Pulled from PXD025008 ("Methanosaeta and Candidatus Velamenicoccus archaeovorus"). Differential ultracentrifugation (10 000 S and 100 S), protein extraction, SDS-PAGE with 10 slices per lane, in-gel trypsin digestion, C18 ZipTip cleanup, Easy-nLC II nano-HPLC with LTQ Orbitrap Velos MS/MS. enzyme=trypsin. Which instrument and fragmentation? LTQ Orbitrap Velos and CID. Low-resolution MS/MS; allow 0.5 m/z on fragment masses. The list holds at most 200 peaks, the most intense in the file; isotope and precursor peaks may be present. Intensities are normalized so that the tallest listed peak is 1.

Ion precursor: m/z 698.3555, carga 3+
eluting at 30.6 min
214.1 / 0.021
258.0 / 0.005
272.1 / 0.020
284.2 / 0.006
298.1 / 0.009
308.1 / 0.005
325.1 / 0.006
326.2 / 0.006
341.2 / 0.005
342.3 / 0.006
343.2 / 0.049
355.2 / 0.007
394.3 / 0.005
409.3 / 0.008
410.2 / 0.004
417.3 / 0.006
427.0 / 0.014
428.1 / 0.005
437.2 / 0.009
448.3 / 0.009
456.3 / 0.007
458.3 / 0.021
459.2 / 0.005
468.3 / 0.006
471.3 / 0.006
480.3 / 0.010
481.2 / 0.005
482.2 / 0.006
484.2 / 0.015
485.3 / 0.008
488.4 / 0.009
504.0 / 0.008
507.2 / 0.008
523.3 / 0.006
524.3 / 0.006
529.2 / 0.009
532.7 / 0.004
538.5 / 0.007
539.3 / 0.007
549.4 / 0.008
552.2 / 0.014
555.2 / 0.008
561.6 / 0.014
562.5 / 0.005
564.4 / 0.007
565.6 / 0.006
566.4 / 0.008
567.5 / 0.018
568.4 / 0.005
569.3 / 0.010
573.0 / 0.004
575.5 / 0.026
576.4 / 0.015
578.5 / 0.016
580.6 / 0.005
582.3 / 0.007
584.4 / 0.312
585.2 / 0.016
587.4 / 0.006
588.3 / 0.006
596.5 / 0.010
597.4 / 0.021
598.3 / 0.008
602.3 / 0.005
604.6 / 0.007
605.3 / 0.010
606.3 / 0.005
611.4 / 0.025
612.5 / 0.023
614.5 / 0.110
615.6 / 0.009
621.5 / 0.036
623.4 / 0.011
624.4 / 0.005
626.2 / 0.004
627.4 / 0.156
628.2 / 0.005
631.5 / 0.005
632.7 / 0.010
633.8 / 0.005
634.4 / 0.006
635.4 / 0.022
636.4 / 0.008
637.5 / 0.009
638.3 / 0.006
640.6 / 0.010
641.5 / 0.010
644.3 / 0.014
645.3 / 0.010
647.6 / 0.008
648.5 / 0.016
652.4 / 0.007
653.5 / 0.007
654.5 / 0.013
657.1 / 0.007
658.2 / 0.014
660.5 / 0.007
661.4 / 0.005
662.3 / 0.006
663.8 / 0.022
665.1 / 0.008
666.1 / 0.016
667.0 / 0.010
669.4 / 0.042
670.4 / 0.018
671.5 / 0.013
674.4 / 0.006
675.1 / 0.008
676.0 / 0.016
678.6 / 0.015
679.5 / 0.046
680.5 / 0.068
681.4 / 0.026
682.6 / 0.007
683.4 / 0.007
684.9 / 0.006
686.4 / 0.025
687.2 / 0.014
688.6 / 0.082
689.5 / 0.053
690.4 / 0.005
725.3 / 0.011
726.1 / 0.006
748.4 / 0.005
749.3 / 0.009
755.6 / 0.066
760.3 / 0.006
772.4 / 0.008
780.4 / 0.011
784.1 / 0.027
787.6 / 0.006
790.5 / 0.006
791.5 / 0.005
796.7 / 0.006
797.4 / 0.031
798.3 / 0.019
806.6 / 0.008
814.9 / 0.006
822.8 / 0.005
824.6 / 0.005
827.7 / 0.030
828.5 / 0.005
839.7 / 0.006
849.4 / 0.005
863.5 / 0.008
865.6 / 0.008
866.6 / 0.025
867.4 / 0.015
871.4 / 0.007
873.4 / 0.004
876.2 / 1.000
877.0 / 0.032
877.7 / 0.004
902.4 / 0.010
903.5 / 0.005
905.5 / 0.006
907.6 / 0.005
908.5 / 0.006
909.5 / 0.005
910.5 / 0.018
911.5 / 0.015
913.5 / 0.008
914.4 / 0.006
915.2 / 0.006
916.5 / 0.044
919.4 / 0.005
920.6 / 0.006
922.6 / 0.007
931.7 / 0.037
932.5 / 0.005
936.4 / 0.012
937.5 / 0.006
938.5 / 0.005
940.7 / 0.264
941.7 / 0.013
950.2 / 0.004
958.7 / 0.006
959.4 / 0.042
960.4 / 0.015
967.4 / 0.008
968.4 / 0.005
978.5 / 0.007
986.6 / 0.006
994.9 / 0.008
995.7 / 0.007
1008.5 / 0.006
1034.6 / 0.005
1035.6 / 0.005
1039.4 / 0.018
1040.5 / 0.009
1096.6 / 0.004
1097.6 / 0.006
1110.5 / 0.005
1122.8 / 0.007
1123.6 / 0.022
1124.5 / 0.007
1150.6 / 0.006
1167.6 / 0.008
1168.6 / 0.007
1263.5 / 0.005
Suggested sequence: NVEPSGPGQPPVFSNSRPAR - secure, 99%
Chemical formula: C90H141N29O29
Monoisotopic mass: 2092.0450 Da
Mass error: -0.2 ppm
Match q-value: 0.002
Neutral mass: 2092.045 Da
Stretches of unproven order: N1-V2, E3-P4, P7-Q9, P10-R20
Annotated peaks:
214.1 b2
584.4 b6
614.5 y11^2+
627.4 y18^3+
688.6 b14-H2O^2+
755.6 y14^2+
784.1 y15^2+
827.7 y16^2+
866.6 b9
867.4 b9 iso1
876.2 y17^2+ or b17^2+
916.5 y8-H2O
931.7 y18-H2O^2+
940.7 y18^2+